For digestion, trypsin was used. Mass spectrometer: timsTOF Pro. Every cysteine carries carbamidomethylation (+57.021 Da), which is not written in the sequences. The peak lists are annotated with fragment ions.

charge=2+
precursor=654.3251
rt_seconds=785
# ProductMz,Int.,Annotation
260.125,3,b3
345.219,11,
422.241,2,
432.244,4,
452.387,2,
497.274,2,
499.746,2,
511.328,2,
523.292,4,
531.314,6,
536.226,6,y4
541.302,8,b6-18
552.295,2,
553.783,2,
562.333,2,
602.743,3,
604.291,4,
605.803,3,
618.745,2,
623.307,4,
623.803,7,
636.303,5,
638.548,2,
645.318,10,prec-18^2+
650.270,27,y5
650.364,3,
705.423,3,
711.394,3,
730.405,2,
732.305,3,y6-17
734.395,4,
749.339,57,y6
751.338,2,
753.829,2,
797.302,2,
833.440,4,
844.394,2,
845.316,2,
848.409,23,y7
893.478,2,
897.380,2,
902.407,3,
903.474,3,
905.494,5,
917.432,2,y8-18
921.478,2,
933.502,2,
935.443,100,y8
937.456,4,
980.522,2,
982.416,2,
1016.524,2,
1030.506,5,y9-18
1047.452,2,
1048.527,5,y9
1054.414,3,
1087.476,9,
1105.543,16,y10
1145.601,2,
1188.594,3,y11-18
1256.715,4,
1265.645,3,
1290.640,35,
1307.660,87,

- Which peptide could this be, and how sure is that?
  TTGISVVNCSNR
Reliability: 0.99